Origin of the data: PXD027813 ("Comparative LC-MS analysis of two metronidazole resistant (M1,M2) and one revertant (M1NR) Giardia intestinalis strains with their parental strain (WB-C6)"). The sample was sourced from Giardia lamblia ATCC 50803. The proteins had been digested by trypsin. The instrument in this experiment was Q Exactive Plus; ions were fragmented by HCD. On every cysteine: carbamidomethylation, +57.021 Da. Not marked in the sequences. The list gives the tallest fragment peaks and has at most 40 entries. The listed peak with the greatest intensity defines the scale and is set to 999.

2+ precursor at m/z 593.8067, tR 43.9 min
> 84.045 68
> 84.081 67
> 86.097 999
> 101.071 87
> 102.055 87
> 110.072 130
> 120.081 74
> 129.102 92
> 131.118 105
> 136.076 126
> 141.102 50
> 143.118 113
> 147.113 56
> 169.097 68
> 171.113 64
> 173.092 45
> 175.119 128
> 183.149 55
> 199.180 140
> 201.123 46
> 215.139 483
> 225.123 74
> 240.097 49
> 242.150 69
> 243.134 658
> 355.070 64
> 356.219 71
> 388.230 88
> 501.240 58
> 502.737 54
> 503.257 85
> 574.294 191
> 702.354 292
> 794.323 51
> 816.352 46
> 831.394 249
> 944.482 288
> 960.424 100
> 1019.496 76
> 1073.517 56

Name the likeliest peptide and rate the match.
LELEQADNVR
Confidence: 99%

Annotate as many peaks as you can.
immonium L/I 86.097; b2 243.134; a2 215.139; y6 702.354; y8 944.482; y7 831.394; y5 574.294; y1 175.119; y3 388.230; immonium E 102.055; immonium Q 101.071; y4 503.257; b2-H2O 225.123; b3 356.219; immonium E-H2O 84.045; y9 1073.517

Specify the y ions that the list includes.
y1, y3, y4, y5, y6, y7, y8 and y9.

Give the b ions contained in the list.
b2 and b3.

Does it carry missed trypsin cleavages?
It has none.

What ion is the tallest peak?
m/z 86.097, ion immonium L/I, the immonium ion of leucine or isoleucine.